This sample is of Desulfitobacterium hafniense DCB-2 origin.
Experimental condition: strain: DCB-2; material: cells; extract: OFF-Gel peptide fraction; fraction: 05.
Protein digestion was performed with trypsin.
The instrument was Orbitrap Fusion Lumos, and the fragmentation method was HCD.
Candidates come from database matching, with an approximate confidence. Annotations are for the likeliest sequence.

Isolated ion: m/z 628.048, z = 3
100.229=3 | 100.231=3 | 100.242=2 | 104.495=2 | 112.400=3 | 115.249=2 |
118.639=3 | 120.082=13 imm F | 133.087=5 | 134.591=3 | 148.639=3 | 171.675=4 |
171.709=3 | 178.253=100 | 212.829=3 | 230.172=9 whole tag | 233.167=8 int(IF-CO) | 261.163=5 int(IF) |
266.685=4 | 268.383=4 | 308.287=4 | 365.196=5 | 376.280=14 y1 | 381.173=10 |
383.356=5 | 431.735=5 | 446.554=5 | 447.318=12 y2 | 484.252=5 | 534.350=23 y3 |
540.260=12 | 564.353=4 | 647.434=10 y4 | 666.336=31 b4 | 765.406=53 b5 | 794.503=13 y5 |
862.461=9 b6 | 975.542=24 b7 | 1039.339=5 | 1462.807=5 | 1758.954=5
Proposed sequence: (+229.16)-SFSDVPIIFLSAK(+229.16), 0.99
Elemental formula: C84[13C]8H146N16[15N]2O23; Calculated mass: 1881.1017 Da; Explained intensity: 51%; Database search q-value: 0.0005; Protein match: Stage 0 sporulation protein A homolog (Dhaf_0287, B8G0T6); Position in protein: 68-80; Species: Desulfitobacterium hafniense; Precursor neutral mass: 1881.122 Da; Order taken from the database: S1-D4